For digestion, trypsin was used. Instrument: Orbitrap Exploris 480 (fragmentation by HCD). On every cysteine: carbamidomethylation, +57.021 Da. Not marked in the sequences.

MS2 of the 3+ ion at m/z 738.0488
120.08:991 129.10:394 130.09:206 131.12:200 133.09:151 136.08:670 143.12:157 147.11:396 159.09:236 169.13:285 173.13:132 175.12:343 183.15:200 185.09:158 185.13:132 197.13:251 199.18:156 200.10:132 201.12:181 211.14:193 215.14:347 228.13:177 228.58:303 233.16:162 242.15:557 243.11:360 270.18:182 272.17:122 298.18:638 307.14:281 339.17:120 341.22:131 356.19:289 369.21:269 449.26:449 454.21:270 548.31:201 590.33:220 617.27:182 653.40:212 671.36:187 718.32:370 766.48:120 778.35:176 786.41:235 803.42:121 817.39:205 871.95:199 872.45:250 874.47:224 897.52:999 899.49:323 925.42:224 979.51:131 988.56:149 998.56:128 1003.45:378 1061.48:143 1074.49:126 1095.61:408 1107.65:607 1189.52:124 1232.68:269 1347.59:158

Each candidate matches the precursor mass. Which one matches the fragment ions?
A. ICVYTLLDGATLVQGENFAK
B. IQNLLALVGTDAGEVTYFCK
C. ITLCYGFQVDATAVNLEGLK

B fits best. b and y ions with a match: 1 for A, 14 for B and 2 for C.

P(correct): 99%
Assigned peaks:
147.11	y1
307.14	y2
454.21	y3
617.27	y4
718.32	y5
817.39	y6
1003.45	y8
1074.49	y9
1189.52	y10
1347.59	y12
242.15	b2
356.19	b3
653.40	b6
766.48	b7
129.10	y1-H2O
130.09	y1-NH3
339.17	b3-NH3
270.18	LVG internal
341.22	NLL internal
120.08	immonium F
136.08	immonium Y